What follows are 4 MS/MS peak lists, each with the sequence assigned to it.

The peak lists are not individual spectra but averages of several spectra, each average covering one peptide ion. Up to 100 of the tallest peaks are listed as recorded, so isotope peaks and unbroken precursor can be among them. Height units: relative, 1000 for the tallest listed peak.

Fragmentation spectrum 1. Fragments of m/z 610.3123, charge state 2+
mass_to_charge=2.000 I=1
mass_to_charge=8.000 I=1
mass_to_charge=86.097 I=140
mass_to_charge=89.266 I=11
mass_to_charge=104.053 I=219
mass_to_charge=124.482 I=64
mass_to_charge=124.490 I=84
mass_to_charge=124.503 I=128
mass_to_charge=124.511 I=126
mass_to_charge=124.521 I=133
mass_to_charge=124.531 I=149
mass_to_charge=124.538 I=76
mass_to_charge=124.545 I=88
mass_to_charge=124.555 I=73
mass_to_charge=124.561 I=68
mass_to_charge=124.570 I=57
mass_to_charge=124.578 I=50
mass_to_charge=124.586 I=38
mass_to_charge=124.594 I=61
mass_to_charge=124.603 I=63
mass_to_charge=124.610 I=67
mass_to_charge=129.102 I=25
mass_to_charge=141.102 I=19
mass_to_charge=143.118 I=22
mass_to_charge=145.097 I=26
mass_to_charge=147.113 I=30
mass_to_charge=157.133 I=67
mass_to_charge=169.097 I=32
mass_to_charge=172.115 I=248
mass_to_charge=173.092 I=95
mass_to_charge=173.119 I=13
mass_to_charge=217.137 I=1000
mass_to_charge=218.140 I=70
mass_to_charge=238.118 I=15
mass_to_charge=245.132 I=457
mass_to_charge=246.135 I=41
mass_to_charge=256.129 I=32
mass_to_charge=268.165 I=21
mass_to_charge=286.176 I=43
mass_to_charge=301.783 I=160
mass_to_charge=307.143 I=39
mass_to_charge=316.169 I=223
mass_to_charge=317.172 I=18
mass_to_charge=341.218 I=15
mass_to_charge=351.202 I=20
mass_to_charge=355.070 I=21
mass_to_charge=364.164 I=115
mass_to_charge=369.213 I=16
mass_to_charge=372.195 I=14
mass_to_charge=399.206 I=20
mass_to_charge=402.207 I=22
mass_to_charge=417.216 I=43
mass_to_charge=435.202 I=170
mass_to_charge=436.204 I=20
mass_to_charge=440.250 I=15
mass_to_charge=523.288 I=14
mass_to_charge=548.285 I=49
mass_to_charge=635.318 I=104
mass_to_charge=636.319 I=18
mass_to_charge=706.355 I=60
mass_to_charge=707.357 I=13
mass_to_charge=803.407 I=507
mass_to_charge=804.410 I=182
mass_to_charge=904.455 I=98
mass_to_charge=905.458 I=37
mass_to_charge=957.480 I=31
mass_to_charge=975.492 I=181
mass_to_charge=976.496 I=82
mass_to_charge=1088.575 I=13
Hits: {"MLATPASIAGC(+57.02)K": "almost certain"}
Elemental formula: C51H90N14O16S2 | Protein: Histidinol dehydrogenase (hisD, P06988)
Peaks accounted for: 86.097 (imm L/I) | 104.053 (imm M) | 129.102 (y1-H2O) | 141.102 (internal PA-CO) | 145.097 (internal AT-CO) | 147.113 (y1) | 169.097 (internal PA) | 173.092 (internal AT) | 217.137 (a2) | 218.140 (a2 isotope) | 238.118 (internal PAS-H2O) | 245.132 (b2) | 246.135 (b2 isotope) | 256.129 (internal PAS) | 268.165 (internal LAT-H2O) | 286.176 (internal LAT) | 307.143 (y2) | 316.169 (b3) | 317.172 (b3 isotope) | 364.164 (y3) | 369.213 (internal PASI) | 399.206 (b4-H2O) | 402.207 (y8++) | 417.216 (b4) | 435.202 (y4) | 436.204 (y4 isotope) | 440.250 (internal PASIA) | 548.285 (y5) | 635.318 (y6) | 636.319 (y6 isotope) | 706.355 (y7) | 707.357 (y7 isotope) | 803.407 (y8) | 804.410 (y8 isotope) | 904.455 (y9) | 905.458 (y9 isotope) | 957.480 (y10-H2O) | 975.492 (y10) | 976.496 (y10 isotope) | 1088.575 (y11)

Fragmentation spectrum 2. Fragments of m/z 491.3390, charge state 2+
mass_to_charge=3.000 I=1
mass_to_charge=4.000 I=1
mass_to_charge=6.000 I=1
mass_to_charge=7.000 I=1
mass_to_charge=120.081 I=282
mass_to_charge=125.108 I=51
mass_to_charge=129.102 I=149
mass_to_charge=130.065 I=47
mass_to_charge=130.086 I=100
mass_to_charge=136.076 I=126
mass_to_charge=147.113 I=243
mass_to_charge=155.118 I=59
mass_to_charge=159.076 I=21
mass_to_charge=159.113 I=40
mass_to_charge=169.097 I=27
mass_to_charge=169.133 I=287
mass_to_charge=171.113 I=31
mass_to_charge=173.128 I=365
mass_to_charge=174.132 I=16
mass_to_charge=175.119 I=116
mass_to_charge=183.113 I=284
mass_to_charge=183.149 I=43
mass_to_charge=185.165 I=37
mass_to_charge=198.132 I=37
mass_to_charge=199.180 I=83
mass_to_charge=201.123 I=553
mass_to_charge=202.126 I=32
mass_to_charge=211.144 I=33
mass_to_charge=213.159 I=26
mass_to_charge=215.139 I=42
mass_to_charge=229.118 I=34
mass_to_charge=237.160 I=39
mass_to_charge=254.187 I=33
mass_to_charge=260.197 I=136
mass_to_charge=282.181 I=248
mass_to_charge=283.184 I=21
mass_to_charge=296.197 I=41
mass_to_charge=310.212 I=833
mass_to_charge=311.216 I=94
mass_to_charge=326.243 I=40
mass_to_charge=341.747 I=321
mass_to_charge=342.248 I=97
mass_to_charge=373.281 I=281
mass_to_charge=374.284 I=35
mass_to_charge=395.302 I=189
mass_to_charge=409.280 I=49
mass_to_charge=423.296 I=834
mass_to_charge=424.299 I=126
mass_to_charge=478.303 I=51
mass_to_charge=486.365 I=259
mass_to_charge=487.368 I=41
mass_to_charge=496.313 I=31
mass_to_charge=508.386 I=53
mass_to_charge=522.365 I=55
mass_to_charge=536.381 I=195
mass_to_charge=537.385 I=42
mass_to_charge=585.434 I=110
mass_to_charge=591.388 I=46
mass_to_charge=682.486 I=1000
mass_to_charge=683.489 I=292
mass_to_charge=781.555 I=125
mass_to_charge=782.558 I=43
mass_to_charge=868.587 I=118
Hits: {"LSVPVILIK": "almost certain"}
Elemental formula: C48H88N10O11 | Protein: Propionate catabolism operon regulatory protein (prpR, P77743)
Peaks accounted for: 129.102 (y1-H2O) | 130.086 (y1-NH3) | 147.113 (y1) | 173.128 (a2) | 174.132 (a2 isotope) | 183.113 (b2-H2O) | 185.165 (internal VI-CO) | 201.123 (b2) | 202.126 (b2 isotope) | 213.159 (internal VI) | 260.197 (y2) | 282.181 (b3-H2O) | 283.184 (b3-H2O isotope) | 296.197 (internal VPV) | 310.212 (internal PVI) | 311.216 (internal PVI isotope) | 326.243 (internal VIL) | 341.747 (y6++) | 342.248 (y6++ isotope) | 373.281 (y3) | 374.284 (y3 isotope) | 409.280 (internal VPVI) | 423.296 (internal PVIL) | 424.299 (internal PVIL isotope) | 478.303 (b5-H2O) | 486.365 (y4) | 487.368 (y4 isotope) | 496.313 (b5) | 536.381 (internal PVILI) | 537.385 (internal PVILI isotope) | 585.434 (y5) | 591.388 (b6-H2O) | 682.486 (y6) | 683.489 (y6 isotope) | 781.555 (y7) | 782.558 (y7 isotope) | 868.587 (y8)

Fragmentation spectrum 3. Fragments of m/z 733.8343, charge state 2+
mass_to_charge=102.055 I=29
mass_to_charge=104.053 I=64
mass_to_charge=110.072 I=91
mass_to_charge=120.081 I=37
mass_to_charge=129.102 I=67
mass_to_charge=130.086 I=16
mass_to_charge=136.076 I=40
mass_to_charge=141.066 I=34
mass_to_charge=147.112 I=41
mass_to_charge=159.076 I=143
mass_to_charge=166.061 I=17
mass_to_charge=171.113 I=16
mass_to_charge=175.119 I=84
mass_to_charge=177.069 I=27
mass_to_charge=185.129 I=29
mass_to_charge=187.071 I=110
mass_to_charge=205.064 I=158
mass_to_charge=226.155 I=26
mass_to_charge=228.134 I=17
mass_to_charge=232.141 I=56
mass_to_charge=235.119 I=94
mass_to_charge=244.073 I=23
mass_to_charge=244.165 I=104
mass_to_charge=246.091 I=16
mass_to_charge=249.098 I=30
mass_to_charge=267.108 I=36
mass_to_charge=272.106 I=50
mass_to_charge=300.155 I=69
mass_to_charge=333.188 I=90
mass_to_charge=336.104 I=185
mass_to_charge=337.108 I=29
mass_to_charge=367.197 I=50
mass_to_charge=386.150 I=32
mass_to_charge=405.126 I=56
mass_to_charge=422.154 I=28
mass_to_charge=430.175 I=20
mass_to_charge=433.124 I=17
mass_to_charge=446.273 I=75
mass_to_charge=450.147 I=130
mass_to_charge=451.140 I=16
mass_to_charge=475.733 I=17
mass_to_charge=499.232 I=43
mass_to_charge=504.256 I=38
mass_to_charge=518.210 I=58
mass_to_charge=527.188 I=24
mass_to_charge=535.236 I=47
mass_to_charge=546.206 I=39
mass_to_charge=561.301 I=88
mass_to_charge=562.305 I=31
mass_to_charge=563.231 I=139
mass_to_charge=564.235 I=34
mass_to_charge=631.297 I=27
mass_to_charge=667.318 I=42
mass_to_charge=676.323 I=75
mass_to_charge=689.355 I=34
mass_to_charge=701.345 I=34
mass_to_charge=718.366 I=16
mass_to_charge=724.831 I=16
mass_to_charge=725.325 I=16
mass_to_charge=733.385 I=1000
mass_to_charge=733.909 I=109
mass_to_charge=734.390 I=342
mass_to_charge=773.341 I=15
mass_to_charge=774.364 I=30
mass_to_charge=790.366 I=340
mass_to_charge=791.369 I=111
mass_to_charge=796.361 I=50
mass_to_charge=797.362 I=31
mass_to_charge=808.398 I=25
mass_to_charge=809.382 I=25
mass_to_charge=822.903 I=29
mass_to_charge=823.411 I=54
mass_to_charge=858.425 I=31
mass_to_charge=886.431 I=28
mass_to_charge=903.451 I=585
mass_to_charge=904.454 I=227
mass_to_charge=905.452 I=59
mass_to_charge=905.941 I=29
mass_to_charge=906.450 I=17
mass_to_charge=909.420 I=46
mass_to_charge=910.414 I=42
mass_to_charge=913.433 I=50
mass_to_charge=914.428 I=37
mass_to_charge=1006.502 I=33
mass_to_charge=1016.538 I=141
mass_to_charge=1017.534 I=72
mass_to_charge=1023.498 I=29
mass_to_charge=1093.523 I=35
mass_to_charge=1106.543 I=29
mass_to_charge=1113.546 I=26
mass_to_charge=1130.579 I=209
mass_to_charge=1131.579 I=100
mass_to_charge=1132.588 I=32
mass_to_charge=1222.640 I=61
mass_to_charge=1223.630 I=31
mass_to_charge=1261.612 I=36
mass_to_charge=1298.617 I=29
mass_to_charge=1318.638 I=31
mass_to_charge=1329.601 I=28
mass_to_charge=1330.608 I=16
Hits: {"M(+15.99)GMN(+0.98)IINDDITGR": "highly likely", "MGM(+15.99)N(+0.98)IINDDITGR": "less likely"}
Elemental formula: C58H99N17O23S2 | Protein: Protein/nucleic acid deglycase 1 (hchA, P31658)
Peaks accounted for for the leading candidate: 104.053 (imm M) | 141.066 (b2-CH4SO) | 159.076 (internal TG) | 175.119 (y1) | 177.069 (a2) | 205.064 (b2) | 228.134 (internal IN) | 232.141 (y2) | 272.106 (b3-CH4SO) | 333.188 (y3) | 336.104 (b3) | 337.108 (b3 isotope) | 433.124 (b4-H2O) | 446.273 (y4) | 546.206 (b5-H2O) | 561.301 (y5) | 562.305 (y5 isotope) | 676.323 (y6) | 724.831 (precursor-H2O++) | 725.325 (precursor-H2O++ isotope) | 773.341 (b7-H2O) | 790.366 (y7) | 791.369 (y7 isotope) | 886.431 (y8-NH3) | 903.451 (y8) | 904.454 (y8 isotope) | 905.452 (y8 2nd isotope) | 906.450 (y8 3rd isotope) | 1016.538 (y9) | 1017.534 (y9 isotope) | 1113.546 (y10-H2O)

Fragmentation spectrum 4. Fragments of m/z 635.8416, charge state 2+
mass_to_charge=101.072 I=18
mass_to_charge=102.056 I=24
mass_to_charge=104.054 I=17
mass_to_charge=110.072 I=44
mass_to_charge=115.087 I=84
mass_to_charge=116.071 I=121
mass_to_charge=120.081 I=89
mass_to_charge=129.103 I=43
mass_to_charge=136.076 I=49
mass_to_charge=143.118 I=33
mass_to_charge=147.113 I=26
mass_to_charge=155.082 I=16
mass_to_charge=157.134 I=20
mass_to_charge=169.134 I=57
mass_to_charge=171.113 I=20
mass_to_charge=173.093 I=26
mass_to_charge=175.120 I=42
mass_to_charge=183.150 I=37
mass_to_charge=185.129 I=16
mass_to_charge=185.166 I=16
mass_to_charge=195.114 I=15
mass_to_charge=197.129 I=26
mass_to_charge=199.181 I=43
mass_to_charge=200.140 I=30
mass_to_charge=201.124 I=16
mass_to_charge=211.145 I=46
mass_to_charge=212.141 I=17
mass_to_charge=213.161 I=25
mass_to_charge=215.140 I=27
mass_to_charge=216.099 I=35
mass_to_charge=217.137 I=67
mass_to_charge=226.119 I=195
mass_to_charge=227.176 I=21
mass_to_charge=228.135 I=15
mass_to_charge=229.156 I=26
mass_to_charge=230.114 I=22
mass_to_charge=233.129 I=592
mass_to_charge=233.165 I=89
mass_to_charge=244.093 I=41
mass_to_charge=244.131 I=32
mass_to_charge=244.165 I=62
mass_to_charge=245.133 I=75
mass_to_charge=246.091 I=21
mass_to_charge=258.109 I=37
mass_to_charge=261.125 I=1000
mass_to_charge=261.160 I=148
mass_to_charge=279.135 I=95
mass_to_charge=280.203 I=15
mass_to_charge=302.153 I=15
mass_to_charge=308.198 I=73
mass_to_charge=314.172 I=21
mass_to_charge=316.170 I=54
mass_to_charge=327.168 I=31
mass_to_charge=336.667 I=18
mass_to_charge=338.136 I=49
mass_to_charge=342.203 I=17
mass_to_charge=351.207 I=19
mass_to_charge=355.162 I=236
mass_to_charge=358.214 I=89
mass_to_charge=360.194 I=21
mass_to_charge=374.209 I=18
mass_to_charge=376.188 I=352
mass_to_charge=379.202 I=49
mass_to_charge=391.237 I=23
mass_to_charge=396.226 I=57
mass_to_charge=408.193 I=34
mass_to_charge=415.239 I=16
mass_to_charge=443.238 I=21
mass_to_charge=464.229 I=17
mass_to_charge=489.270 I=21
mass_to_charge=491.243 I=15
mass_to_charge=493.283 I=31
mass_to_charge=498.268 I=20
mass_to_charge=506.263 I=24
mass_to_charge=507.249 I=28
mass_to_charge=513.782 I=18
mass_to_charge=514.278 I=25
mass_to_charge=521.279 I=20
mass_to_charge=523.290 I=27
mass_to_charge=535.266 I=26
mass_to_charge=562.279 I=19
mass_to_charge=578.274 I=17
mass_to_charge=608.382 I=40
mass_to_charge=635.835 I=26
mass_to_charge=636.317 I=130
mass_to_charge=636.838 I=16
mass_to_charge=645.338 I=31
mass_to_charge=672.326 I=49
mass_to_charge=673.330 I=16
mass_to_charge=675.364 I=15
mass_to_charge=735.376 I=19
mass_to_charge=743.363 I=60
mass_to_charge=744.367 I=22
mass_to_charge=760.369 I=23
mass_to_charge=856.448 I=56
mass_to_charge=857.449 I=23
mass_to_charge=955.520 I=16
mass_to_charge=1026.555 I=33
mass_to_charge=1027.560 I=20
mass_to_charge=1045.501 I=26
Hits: {"LMAVLAHAGMTR": "highly likely"}
Elemental formula: C54H95N17O14S2 | Protein: Biosynthetic arginine decarboxylase (speA, P21170)
Peaks accounted for: 104.054 (imm M) | 110.072 (imm H) | 175.120 (y1) | 217.137 (a2) | 245.133 (b2) | 316.170 (b3) | 336.667 (y6++) | 415.239 (b4) | 464.229 (y4) | 498.268 (b10++) | 513.782 (y10++) | 535.266 (y5) | 635.835 (precursor++) | 672.326 (y6) | 673.330 (y6 isotope) | 743.363 (y7) | 744.367 (y7 isotope) | 856.448 (y8) | 857.449 (y8 isotope) | 955.520 (y9) | 1026.555 (y10) | 1027.560 (y10 isotope)

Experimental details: The sample is from Escherichia coli. Fragmented using HCD.